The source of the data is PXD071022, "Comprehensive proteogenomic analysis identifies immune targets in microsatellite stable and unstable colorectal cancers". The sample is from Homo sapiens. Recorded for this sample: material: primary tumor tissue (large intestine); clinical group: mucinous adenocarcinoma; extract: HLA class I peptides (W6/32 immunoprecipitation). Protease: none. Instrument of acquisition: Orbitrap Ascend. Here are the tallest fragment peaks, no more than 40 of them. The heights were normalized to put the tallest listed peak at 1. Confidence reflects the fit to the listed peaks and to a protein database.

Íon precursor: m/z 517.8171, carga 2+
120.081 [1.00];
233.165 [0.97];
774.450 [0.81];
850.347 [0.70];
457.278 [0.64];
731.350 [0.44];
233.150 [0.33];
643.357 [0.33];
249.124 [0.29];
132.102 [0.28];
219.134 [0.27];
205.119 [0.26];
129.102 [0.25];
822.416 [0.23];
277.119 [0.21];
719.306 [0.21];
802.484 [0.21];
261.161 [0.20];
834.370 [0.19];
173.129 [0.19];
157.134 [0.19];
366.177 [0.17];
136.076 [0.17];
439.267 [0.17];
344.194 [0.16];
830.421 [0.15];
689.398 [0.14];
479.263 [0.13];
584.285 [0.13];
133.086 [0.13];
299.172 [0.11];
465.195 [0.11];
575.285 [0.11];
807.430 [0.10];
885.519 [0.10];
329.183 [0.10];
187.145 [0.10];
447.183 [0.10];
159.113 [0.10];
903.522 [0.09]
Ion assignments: 132.10 is y1; 233.15 is y2; 366.18 is b3; 479.26 is b4; 689.40 is b6; 802.48 is b7; 885.52 is b8-H2O; 903.52 is b8
Assignment: VEHLPLLTI
Certainty: good
Runners-up: n/a
Modified residues: none
Formula: C49H83N11O13
Theoretical neutral mass: 1033.6172 Da
Bond coverage: 5 of 8
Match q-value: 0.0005
Source protein: IQ motif and SEC7 domain-containing protein 1 (IQSEC1, Q6DN90)
Protein positions: 374-382
Protein's organism: Homo sapiens